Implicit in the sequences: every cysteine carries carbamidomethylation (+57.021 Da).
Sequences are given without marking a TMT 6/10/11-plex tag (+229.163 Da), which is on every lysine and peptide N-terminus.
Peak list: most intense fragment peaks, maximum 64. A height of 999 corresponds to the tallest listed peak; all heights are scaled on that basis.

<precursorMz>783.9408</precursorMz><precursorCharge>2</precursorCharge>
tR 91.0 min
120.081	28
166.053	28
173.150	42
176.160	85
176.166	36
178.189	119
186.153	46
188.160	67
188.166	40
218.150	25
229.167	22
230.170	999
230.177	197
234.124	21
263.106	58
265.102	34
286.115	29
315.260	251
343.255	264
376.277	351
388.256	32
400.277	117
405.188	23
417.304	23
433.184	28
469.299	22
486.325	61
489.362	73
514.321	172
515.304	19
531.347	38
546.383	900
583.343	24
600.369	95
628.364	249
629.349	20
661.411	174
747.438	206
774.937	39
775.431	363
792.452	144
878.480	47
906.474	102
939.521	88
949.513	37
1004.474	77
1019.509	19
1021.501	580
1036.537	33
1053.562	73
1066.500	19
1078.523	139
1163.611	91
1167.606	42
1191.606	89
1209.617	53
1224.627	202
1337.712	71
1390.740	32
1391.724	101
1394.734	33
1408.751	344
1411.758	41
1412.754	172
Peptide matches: {"IGNNFMDGLK": "confident, 99%"}
Chemical formula: C64[13C]8H117N15[15N]2O19S
Error: +1.9 ppm
Backbone bonds with an ion: 9 of 9
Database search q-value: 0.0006
Peaks accounted for: 376.277 (y1); 489.362 (y2); 546.383 (y3); 661.411 (y4); 792.452 (y5); 939.521 (y6); 1053.562 (y7); 1167.606 (y8); 1224.627 (y9); 343.255 (b1); 400.277 (b2); 514.321 (b3); 628.364 (b4); 775.431 (b5); 906.474 (b6); 1021.501 (b7); 1078.523 (b8); 1191.606 (b9); 1036.537 (y7-NH3); 1004.474 (b7-NH3); 315.260 (a1); 486.325 (a3); 600.369 (a4); 747.438 (a5); 878.480 (a6); 1163.611 (a9); 774.937 (precursor-H2O(2+)); 286.115 (internal GNN); 433.184 (internal GNNF); 120.081 (F immonium); 230.170 (cleaved tag)

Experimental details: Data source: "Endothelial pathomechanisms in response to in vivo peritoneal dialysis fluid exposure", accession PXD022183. Derived from Homo sapiens. The sample was digested using trypsin. MS2 spectra: HCD, acquired on Q Exactive.